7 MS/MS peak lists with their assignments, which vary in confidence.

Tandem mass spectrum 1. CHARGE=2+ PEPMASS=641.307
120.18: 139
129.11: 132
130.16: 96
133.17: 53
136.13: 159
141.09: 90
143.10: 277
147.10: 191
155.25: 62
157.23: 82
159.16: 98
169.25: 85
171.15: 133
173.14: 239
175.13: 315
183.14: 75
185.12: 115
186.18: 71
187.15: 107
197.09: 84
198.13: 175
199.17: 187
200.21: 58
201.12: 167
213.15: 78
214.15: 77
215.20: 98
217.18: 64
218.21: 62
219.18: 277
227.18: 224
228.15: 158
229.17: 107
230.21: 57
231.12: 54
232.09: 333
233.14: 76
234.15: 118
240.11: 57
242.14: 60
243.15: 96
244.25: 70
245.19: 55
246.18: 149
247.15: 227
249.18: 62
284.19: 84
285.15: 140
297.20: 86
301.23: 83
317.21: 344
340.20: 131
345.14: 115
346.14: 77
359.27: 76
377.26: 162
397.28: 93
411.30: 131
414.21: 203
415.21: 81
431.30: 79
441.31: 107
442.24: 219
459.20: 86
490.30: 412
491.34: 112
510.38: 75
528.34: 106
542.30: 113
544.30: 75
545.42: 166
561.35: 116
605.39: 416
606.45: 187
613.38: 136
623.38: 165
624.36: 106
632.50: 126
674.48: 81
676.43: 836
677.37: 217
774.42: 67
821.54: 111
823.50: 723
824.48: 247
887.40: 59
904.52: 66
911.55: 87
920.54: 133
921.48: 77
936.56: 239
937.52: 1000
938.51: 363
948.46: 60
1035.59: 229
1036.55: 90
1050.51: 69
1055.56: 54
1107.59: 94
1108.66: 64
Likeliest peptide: ACGLNFADLMAR
Certainty: very high
Other possibilities: none
Modified residues: none
Marked peaks:
- 246.18: y2
- 377.26: y3
- 490.30: y4
- 605.39: y5
- 676.43: y6
- 823.50: y7
- 937.52: y8
- 1050.51: y9
- 232.09: b3
- 345.14: b4
- 459.20: b5
- 359.27: y3-H2O
- 920.54: y8-NH3
- 441.31: b5-H2O
- 442.24: b5-NH3
- 774.42: b8-H2O
- 887.40: b9-H2O
- 147.10: a2
- 317.21: a4
- 431.30: a5
- 157.23: y1-H2O or b2-H2O
- 175.13: b2 or y1
- 1107.59: y10 or b11
- 632.50: precursor-H2O++
- 120.18: imm F
- 491.34: y4 isotope
- 606.45: y5 isotope
- 824.48: y7 isotope
- 921.48: y8-NH3 isotope
- 938.51: y8 isotope

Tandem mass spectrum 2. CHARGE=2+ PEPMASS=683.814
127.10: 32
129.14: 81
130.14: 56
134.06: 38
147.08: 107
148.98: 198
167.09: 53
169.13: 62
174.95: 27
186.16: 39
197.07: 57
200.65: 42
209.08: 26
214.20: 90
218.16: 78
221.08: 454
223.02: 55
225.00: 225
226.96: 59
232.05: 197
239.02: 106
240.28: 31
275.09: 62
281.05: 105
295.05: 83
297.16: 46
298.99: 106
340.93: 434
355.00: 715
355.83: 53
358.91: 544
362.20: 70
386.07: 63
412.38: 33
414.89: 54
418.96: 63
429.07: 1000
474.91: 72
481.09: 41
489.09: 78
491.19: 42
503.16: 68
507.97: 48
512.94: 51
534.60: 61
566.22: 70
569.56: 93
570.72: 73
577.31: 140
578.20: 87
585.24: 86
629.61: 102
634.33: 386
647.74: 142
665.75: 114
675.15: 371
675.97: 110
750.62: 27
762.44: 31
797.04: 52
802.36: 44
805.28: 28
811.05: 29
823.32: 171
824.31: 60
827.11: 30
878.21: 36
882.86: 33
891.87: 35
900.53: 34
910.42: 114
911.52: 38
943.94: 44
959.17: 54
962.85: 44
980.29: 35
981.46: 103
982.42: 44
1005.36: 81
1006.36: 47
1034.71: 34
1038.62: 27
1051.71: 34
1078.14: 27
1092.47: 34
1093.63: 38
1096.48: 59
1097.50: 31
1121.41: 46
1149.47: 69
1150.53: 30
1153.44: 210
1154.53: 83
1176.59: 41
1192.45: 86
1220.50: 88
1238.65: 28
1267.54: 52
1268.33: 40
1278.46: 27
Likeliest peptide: VNGDASPAAAESGAK with a sodium ion in place of a proton (+21.982 Da) (unlocalised)
Certainty: high
Other possibilities: none
Marked peaks:
- 147.08: y1
- 218.16: y2
- 275.09: y3
- 362.20: y4
- 823.32: y9
- 910.42: y10
- 981.46: y11
- 491.19: y11++
- 1096.48: y12
- 1153.44: y13
- 577.31: y13++
- 1267.54: y14
- 634.33: y14++
- 214.20: b2
- 386.07: b4
- 1005.36: b11
- 1092.47: b12
- 1149.47: b13
- 1220.50: b14
- 129.14: y1-H2O
- 566.22: y6-H2O
- 805.28: y9-H2O
- 197.07: b2-NH3
- 186.16: a2
- 675.15: precursor-H2O++
- 824.31: y9 isotope
- 911.52: y10 isotope
- 982.42: y11 isotope
- 1006.36: b11 isotope
- 1097.50: y12 isotope
- 1150.53: b13 isotope
- 1154.53: y13 isotope

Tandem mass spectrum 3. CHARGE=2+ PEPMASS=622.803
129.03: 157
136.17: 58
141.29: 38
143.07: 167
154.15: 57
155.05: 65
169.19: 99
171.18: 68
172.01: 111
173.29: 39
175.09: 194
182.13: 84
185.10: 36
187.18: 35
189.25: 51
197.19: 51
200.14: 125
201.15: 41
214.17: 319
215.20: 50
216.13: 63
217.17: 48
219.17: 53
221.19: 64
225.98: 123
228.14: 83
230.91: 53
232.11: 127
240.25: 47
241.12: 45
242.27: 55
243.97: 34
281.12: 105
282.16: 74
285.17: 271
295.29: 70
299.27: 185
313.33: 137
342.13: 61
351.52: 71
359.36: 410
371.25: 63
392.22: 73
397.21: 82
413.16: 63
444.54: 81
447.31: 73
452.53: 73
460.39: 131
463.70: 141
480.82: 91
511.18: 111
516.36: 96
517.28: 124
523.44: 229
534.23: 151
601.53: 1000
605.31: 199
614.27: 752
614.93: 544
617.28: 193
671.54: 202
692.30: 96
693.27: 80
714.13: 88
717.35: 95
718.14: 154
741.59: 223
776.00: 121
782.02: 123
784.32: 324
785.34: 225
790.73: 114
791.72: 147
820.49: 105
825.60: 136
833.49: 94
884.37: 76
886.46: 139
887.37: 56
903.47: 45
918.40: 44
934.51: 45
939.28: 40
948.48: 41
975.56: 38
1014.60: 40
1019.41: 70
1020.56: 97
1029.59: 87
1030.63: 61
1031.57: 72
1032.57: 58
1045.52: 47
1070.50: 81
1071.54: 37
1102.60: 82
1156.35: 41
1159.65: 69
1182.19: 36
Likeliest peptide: [Carbamyl]-AVQADQERER
Certainty: moderate
Other possibilities: none
Marked peaks:
- 175.09: y1
- 460.39: y3
- 717.35: y5
- 359.36: y5++
- 903.47: y7
- 1031.57: y8
- 516.36: y8++
- 214.17: b2
- 342.13: b3
- 413.16: b4
- 1070.50: b9
- 886.46: y7-NH3
- 511.18: b5-NH3
- 614.27: precursor-H2O++
- 887.37: y7-NH3 isotope
- 1032.57: y8 isotope
- 1071.54: b9 isotope

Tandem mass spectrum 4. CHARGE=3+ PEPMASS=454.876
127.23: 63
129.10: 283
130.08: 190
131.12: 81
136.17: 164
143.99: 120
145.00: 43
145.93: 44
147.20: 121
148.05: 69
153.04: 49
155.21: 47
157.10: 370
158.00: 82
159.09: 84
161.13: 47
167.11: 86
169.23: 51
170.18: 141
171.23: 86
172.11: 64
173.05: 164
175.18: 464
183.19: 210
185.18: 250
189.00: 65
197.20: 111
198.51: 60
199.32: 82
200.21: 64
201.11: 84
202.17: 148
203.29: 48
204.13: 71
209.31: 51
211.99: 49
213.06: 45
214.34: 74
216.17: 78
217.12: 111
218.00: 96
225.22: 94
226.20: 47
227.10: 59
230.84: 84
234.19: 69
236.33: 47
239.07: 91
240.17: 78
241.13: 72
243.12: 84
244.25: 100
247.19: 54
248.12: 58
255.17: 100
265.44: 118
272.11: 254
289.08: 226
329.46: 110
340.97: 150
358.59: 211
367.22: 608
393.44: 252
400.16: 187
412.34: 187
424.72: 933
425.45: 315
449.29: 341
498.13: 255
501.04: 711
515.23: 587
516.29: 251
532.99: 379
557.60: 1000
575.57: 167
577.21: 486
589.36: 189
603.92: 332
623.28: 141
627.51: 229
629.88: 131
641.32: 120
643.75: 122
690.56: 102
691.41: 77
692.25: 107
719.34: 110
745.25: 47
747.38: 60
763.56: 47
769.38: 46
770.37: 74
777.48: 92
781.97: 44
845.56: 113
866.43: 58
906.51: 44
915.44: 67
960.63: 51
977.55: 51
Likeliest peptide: RGADDDRPSW[Dioxidation]R
Certainty: high
Other possibilities: none
Modified residues: dioxidation on W10
Marked peaks:
- 175.18: y1
- 577.21: y4
- 367.22: y5++
- 424.72: y6++
- 575.57: y9++
- 603.92: y10++
- 214.34: b2
- 400.16: b4
- 515.23: b5
- 157.10: y1-H2O
- 129.10: a1
- 197.20: b2-NH3 or y2++
- 449.29: precursor-H2O+++
- 516.29: b5 isotope

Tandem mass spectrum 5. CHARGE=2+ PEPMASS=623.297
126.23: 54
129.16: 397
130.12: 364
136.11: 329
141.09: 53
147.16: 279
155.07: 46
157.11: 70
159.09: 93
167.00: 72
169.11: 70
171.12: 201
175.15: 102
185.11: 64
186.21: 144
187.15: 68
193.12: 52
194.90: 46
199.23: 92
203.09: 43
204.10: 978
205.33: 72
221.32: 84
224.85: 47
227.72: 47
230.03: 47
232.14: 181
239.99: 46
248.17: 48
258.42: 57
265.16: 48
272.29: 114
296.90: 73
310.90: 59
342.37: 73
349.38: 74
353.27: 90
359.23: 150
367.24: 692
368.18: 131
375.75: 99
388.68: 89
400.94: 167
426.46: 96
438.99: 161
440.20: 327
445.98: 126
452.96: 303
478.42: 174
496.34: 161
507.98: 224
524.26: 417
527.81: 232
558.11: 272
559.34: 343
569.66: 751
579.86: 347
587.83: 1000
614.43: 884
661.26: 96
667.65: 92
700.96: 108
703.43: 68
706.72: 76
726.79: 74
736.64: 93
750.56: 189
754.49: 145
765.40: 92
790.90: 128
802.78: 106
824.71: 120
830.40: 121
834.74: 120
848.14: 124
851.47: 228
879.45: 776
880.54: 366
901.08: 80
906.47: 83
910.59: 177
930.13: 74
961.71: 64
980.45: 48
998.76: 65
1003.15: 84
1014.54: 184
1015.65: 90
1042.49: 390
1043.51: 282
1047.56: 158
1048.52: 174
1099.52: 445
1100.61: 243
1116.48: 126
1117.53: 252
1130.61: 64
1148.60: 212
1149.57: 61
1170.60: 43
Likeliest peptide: PTHREEEYGK
Certainty: very high
Other possibilities: none
Modified residues: none
Marked peaks:
- 147.16: y1
- 204.10: y2
- 367.24: y3
- 496.34: y4
- 754.49: y6
- 910.59: y7
- 1047.56: y8
- 524.26: y8++
- 1148.60: y9
- 199.23: b2
- 375.75: b6++
- 879.45: b7
- 440.20: b7++
- 1042.49: b8
- 1099.52: b9
- 129.16: y1-H2O
- 186.21: y2-H2O
- 1130.61: y9-H2O
- 171.12: a2
- 851.47: a7
- 1014.54: a8
- 614.43: precursor-H2O++
- 136.11: imm Y
- 368.18: y3 isotope
- 880.54: b7 isotope
- 1043.51: b8 isotope
- 1100.61: b9 isotope
- 1149.57: y9 isotope

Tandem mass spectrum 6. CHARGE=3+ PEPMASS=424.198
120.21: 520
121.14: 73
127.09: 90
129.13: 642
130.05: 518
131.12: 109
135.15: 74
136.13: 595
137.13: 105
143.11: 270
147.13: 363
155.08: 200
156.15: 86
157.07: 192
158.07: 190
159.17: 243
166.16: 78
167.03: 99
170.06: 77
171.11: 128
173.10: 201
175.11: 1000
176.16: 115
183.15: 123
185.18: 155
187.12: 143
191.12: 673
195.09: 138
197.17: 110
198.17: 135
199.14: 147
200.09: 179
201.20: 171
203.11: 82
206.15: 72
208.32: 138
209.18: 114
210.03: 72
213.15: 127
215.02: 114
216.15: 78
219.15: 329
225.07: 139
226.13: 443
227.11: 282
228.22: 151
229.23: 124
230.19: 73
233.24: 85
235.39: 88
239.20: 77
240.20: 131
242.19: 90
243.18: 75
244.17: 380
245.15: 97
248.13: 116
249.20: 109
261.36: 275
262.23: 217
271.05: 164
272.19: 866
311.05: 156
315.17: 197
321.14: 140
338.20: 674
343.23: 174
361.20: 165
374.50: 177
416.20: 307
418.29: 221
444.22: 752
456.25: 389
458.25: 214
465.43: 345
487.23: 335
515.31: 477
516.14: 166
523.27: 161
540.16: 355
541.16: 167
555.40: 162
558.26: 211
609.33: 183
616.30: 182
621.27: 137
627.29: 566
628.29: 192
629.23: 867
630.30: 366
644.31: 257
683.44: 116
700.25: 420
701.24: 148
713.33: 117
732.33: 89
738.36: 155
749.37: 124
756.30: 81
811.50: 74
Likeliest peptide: [Carbamyl]-M[Oxidation]GIGMAEFLDK
Certainty: low
Other possibilities: none
Marked peaks:
- 147.13: y1
- 191.12: b1
- 248.13: b2
- 361.20: b3
- 749.37: b7
- 129.13: y1-H2O
- 120.21: imm F

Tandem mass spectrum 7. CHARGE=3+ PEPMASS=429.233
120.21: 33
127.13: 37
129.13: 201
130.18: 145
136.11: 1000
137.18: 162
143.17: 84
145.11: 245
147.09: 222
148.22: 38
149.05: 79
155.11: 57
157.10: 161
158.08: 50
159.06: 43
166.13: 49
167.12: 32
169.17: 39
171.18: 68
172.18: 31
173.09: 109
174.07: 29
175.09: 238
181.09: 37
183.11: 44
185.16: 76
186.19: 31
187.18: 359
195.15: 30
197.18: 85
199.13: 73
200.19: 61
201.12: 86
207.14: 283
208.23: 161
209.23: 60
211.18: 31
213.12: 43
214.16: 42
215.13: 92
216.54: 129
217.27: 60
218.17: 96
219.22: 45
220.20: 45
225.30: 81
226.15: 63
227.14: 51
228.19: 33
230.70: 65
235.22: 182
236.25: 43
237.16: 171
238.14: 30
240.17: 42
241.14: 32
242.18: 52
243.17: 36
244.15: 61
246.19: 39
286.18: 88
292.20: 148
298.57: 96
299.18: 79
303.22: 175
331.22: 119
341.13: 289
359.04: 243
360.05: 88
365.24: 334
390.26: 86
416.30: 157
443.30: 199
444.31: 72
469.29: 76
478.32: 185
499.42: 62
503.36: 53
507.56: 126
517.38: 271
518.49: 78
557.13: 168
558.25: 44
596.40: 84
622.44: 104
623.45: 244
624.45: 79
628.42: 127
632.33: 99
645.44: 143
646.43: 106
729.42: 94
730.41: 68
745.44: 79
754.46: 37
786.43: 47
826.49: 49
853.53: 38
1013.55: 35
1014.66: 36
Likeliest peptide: KSAGGGPSRAGSPR as its M+1 isotope
Certainty: low
Other possibilities: SKATEHATELAK (very low)
Marked peaks (best match):
- 175.09: y1
- 359.04: y3
- 416.30: y4
- 201.12: b5++
- 1013.55: b12
- 507.56: b12++
- 157.10: y1-H2O
- 341.13: y3-H2O
- 199.13: b2-NH3

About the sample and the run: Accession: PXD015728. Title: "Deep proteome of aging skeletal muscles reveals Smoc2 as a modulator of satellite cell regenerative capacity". Organism of origin: Homo sapiens. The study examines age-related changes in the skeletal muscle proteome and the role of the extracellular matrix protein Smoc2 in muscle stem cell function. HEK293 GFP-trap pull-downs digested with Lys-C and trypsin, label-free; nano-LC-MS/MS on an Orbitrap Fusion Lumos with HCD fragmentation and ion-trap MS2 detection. The protein sample was treated with trypsin for digestion. The experiment used Orbitrap Fusion Lumos as its mass spectrometer. MS2 resolution: low (0.5 m/z tolerance).